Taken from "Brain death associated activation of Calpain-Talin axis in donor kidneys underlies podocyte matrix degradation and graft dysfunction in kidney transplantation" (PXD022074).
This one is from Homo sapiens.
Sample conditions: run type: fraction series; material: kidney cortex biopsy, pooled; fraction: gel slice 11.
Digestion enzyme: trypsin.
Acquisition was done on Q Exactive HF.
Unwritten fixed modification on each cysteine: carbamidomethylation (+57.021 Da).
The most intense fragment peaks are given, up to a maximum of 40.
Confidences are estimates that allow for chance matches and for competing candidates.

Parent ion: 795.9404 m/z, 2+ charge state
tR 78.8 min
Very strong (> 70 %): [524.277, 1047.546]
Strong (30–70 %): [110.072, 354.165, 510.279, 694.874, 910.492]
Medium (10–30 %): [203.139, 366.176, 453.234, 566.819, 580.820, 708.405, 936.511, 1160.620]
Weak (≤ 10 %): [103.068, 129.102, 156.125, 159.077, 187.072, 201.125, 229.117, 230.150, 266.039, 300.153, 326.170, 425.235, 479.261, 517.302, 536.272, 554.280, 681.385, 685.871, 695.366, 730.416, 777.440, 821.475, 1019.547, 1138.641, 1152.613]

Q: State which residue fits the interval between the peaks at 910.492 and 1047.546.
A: The separation is 137.054, consistent with histidine (H) at residue mass 137.059.

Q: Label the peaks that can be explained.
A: 203.139 (y2 +AL) | 681.385 (y6) | 1138.641 (y10) | 354.165 (b3 +(-17.03)-QEL) | 453.234 (b4 +V) | 554.280 (b5 +T) | 910.492 (b8 +KID) | 1047.546 (b9 +H) | 524.277 (b9++) | 1160.620 (b10 +I) | 580.820 (b10++) | 694.874 (b12++ +LD) | 300.153 (y3-H2O) | 536.272 (b5-H2O) | 777.440 (b7-H2O) | 685.871 (b12-H2O++) | 326.170 (a3) | 1019.547 (a9) | 159.077 (int(DA-CO)) | 187.072 (int(DA)) | 201.125 (int(VT)) | 229.117 (int(ID)) | 230.150 (int(TK)) | 366.176 (int(IDH)) | 479.261 (int(IDHI)) | 110.072 (imm H)

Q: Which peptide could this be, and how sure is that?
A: (-17.03)-QELVTKIDHILDAL
How sure: 99%

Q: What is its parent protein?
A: Dolichyl-diphosphooligosaccharide--protein glycosyltransferase subunit 1 (RPN1, P04843), residues 594 to 607.

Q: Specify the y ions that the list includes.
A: y2, y6 and y10.